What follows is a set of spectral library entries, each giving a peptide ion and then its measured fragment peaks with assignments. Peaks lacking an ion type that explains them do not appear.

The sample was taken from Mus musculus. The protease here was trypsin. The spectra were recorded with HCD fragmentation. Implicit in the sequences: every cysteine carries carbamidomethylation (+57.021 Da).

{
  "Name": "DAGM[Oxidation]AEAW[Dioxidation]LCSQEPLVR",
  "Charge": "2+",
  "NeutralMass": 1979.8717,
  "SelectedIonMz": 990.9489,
  "mz": [159.077,175.119,187.072,201.087,205.064,219.080,244.093,272.125,274.188,276.101,347.139,348.123,373.118,387.272,391.129,398.168,401.147,405.144,419.158,434.171,444.155,462.165,467.298,484.325,527.210,563.212,573.199,591.209,595.357,598.248,613.368,644.233,662.247,741.427,810.447,811.431,828.459,862.305,880.315,929.399,958.943,971.462,988.489,993.399,1101.574,1302.616,1319.641,1390.679,1501.715,1519.721,1590.758],
  "rel": [3.82,41.99,8.18,4.16,14.37,6.18,47.88,3.12,7.53,14.60,3.63,4.28,4.98,3.23,36.69,13.42,3.23,6.20,3.95,5.53,5.23,15.92,7.23,100.00,13.70,1.96,7.65,15.82,2.65,10.16,25.00,4.92,6.83,14.51,1.44,1.45,49.22,3.79,8.00,4.41,6.82,5.09,79.83,4.93,49.00,18.31,42.97,68.21,5.18,34.62,30.40],
  "assignment": ["a2","y1","b2","internal-AE","internal-GM[Oxidation]","internal-M[Oxidation]A","b3","internal-AEA","y2","internal-AGM[Oxidation]","internal-AGM[Oxidation]A","internal-M[Oxidation]AE","b4-18","y3","b4","b5-64","internal-EAW[Dioxidation]-18","internal-GM[Oxidation]AE","internal-EAW[Dioxidation]","a5","b5-18","b5","y4-17","y4","b6-64","a6","b6-18","b6","y5-18","b7-64","y5","b7-18","b7","y6","y7-18","y7-17","y7","b8-18","b8","b9-64","parent-64(2+)","y8-17","y8","b9","y9","y10-17","y10","y11","y12-18","y12","y13"]
}
P(correct): 0.90

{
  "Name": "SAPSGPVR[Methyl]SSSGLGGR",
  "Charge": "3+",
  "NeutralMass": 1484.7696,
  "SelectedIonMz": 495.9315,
  "mz": [131.082,157.097,159.077,167.082,175.119,185.092,256.129,272.136,289.162,443.241,445.745,543.805,546.300,563.802,572.316,606.827,615.832,655.353,655.845,664.358,720.363],
  "rel": [28.54,11.42,11.21,1.49,5.09,11.72,1.01,1.11,1.37,56.01,1.27,11.19,1.23,1.44,51.07,5.31,100.00,2.93,6.84,57.62,3.07],
  "assignment": ["a2","internal-PS-28","b2","internal-PS-18","y1","internal-PS","b3","y3-17","y3","y14(3+)","y9(2+)","y11(2+)","y6","y12-17(2+)","y12(2+)","y13-18(2+)","y13(2+)","y14-18(2+)","y14-17(2+)","y14(2+)","y8"]
}
P(correct): 0.90

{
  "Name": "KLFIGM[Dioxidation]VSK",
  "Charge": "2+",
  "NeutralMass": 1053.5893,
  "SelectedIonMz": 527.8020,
  "mz": [101.108,120.081,129.103,130.087,147.113,216.135,224.176,225.160,234.145,242.187,320.127,333.213,334.143,361.260,372.228,389.255,433.212,481.212,496.244,519.290,553.266,666.350,813.419,908.490,926.503],
  "rel": [5.50,11.27,100.00,7.87,11.47,3.70,5.79,4.84,9.56,5.30,1.19,5.05,3.58,1.07,1.58,1.16,1.76,7.12,2.05,4.91,19.09,14.93,59.72,1.19,25.22],
  "assignment": ["a1","imm F","y1-18","y1-17","y1","y2-18","b2-18","b2-17","y2","b2","internal-GM[Dioxidation]V","y3","internal-IGM[Dioxidation]","a3","b3-17","b3","internal-IGM[Dioxidation]V","internal-FIGM[Dioxidation]","y4","parent-17(2+)","y5","y6","y7","b8","y8"]
}
P(correct): 0.90